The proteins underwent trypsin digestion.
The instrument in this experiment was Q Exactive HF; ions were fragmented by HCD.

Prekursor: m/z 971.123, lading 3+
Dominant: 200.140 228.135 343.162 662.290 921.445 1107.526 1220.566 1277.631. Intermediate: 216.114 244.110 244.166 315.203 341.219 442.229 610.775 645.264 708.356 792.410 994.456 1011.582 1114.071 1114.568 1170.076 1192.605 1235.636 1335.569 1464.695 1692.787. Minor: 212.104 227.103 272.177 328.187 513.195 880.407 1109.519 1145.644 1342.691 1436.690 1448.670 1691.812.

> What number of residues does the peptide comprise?
25 residues in total.

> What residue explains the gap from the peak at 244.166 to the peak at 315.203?
For a gap of 71.037, the match is alanine (A), with residue mass 71.037.

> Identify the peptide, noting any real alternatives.
[Gln->pyro-Glu]-QRPEQGLEWIGWIDPENGDTEYAPK
Match confidence: 0.99
Runners-up: none

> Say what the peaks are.
244.166 (y2), 315.203 (y3), 708.356 (y6), 880.407 (y8), 994.456 (y9), 1220.566 (y11), 610.775 (y11(2+)), 1335.569 (y12), 1448.670 (y13), 792.410 (b7), 921.445 (b8), 1107.526 (b9), 1277.631 (b11), 1691.812 (b14), 662.290 (b6-NH3), 216.114 (int GW-CO), 227.103 (int PE), 244.110 (int GW), 513.195 (int PENGD)

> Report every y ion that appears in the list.
y2, y3, y6, y8, y9, y11, y12 and y13.

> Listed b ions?
b7, b8, b9, b11 and b14.

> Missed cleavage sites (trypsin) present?
No.